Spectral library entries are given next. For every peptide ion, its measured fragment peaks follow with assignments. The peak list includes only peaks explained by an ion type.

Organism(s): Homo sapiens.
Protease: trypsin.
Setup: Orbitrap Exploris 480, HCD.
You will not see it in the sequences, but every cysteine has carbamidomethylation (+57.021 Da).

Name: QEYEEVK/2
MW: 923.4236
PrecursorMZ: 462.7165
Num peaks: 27
129.1015 883 y1-18
130.0855 533 y1-17
136.0749 999 imm. Y
147.1119 806 y1
228.1696 47 y2-18
230.1118 75 a2
240.0968 168 b2-18
241.0795 158 b2-17
246.1797 446 y2
259.0912 84 EE internal
265.1167 92 EY-28 internal
293.1111 193 EY internal
334.1655 64 y5(2+)
357.2111 212 y3-18
375.2224 121 y3
403.1572 74 b3-18
404.1440 74 b3-17
422.1546 197 EYE internal
453.7108 241 parent-18(2+)
454.2042 122 parent-17(2+)
486.2538 201 y4-18
504.2650 226 y4
532.2003 159 b4-18
661.2417 377 b5-18
667.3263 291 y5
760.3176 59 b6-18
796.3668 45 y6
Reliability: confident, 99%

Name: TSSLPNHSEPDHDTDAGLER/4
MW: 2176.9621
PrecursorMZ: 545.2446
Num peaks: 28
110.0706 999 imm. H
161.0912 733 a2
171.0758 190 b2-18
173.1272 489 SL-28 internal
175.1183 573 y1
189.0858 330 b2
201.1228 110 SL internal
212.1016 339 PN internal
225.0976 117 HS internal
258.1075 196 b3-18
372.1870 221 y7-18(2+)
474.2631 149 y4
507.2392 187 y9(2+)
526.8953 115 y14(3+)
565.2366 185 PNHSE internal
597.2619 264 y16(3+)
597.5908 321 y16(3+) iso1
613.2741 295 y11(2+)
660.3253 319 y6
721.3092 169 y13(2+)
761.3762 452 y7
780.8298 115 y14-18(2+)
789.8326 225 y14(2+)
876.4005 405 y8
886.3730 114 y16-18(2+)
895.3814 245 y16(2+)
1013.4575 112 y9
1225.5316 244 y11
Reliability: confident, 99%

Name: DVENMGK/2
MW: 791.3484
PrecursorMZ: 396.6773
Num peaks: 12
129.1014 98 y1-18
130.0858 45 y1-17
147.1119 159 y1
187.1061 58 a2
215.1014 543 b2
326.1336 31 b3-18
431.2005 219 y4-18
449.2121 898 y4
560.2429 841 y5-18
578.2534 999 y5
659.3110 109 y6-18
677.3194 99 y6
Reliability: probable, 90%

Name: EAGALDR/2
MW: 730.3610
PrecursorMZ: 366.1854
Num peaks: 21
112.0863 64 imm. R-17
129.0653 87 AG internal
157.1324 170 AL-28 internal
158.0914 101 y1-17
173.0908 42 a2
175.1179 904 y1
185.1280 47 AL internal
230.1128 93 a3
240.0965 219 b3-18
272.1344 54 y2-18
273.1165 180 y2-17
290.1441 672 y2
311.1331 80 b4-18
357.1805 759 parent-18(2+)
386.1998 78 y3-17
403.2275 431 y3
424.2193 67 b5-18
474.2646 999 y4
531.2866 46 y5
539.2474 73 b6-18
585.2967 69 y6-17
Reliability: confident, 99%

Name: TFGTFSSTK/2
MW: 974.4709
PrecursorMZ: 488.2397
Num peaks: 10
120.0800 707 imm. F
129.1015 813 y1-18
130.0855 227 y1-17
147.1121 416 y1
221.1271 999 a2
249.1228 112 b2
335.1907 102 y3
670.3465 96 y6
709.3489 101 y7-18
727.3570 530 y7
Reliability: confident, 99%

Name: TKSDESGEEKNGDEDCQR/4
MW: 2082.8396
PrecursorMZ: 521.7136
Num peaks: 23
133.0425 84 imm. C(cam)
175.1179 343 y1
212.1375 55 b2-18
230.1487 148 b2
232.1052 55 y3(2+)
274.1014 77 ESG internal
286.1497 88 y2-17
303.1759 153 y2
415.1882 999 KNGD internal
432.2063 114 b4
446.1813 63 y3-17
463.2056 444 y3
537.2407 56 b10-18(2+)
561.2421 172 b5
578.2308 302 y4
616.7527 69 y10-18(2+)
625.7512 68 y10(2+)
689.2699 201 y5-18
707.2726 179 y5
718.7883 90 y12(2+)
879.3221 154 y7
976.3456 56 y8-17
993.3611 191 y8
Reliability: confident, 98%